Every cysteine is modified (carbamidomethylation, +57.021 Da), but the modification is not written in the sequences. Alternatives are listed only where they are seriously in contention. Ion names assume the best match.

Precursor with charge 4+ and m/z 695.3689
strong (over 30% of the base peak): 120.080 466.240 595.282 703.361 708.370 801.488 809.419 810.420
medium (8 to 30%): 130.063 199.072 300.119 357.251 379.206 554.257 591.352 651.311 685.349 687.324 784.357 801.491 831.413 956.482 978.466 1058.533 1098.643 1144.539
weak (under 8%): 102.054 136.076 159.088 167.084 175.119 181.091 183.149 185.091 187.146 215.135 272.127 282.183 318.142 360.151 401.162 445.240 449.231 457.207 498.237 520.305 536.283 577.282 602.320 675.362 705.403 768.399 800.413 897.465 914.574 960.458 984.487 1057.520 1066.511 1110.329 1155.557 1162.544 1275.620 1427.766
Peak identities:
m/z 102.054: imm E
m/z 120.080: imm F
m/z 136.076: imm Y
m/z 282.183: internal PIA
m/z 357.251: y3
m/z 445.240: internal PIAY
m/z 449.231: b9 2+
m/z 457.207: internal PPFD
m/z 520.305: y4
m/z 536.283: internal PPPPF
m/z 554.257: internal PPPFD
m/z 591.352: y5
m/z 651.311: internal PPPPFD
m/z 675.362: a7
m/z 685.349: b7-H2O
m/z 703.361: b7
m/z 800.413: b8
m/z 801.488: y7
m/z 897.465: b9
m/z 914.574: y8
m/z 1098.643: y10
Likeliest peptide: TKSESGLPPPPFDPTEPSIPIAYPIK
ID confidence: 90%
Not ruled out: -
Modifications: none
Calculated mass: 2777.4527 Da
Bonds covered: 9 of 25
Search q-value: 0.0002
Source protein: mannosyl-glycoprotein endo-beta-N-acetylglucosaminidase (E5676_scaffold529G00270, A0A5A7SX49)
Protein positions: 9-34
Species: Cucumis melo
Order not shown by the fragments: T1-L7, P10-E16, P17-S18, P20-I21, P24-K26

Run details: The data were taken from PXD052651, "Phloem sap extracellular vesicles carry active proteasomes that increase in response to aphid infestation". This one is from Cucumis melo var. momordica. Recorded for this sample: material: phloem sap extracellular vesicles. The protease here was trypsin. The mass spectrometer was TripleTOF 5600.